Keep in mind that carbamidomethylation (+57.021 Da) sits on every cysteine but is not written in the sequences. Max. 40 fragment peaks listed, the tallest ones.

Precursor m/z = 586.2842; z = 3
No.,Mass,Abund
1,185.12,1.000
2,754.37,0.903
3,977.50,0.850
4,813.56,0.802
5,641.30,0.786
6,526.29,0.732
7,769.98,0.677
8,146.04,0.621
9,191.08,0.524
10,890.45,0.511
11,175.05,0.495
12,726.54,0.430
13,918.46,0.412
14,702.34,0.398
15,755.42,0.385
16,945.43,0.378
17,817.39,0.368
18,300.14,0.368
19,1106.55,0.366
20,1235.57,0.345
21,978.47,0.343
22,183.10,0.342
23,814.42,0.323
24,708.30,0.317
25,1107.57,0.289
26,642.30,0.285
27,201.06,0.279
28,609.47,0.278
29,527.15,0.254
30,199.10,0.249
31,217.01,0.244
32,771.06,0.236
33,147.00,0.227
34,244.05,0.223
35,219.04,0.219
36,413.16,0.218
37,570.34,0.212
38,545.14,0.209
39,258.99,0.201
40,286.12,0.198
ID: MSSSEEESK(+8)IDLLDR(+10)
Conf.: secure
Close rivals: none found
PTMs: a heavy SILAC label on K9 and a heavy SILAC label on R15
Elemental formula: C58[13C]12H119N13[15N]6O30S
Share of listed intensity explained: 67%
From protein: Tyrosine--tRNA ligase, cytoplasmic (YARS1, P54577)
Position in protein: 223-237
Taxon: Homo sapiens
Precursor neutral mass: 1755.831 Da
Fragment annotation: 185.12 is y1 | 191.08 is a2 | 201.06 is b2-18 | 219.04 is b2 | 300.14 is y2 | 413.16 is y3 | 526.29 is y4 | 527.15 is y4 isotope | 545.14 is y9-17^2 or y9-18^2 | 609.47 is y10-18^2 | 641.30 is y5 | 642.30 is y5 isotope | 726.54 is y12^2 | 754.37 is y6 | 755.42 is y6 isotope | 769.98 is y13^2 | 813.56 is y14^2 | 890.45 is y7 | 977.50 is y8 | 978.47 is y8 isotope | 1106.55 is y9 | 1107.57 is y9 isotope | 1235.57 is y10

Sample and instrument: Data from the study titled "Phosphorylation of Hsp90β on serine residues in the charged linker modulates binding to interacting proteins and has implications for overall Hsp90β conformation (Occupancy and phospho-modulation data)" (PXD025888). Taxon: Homo sapiens. Instrument for these spectra: Orbitrap Fusion. MS2 resolution: low (0.5 m/z tolerance).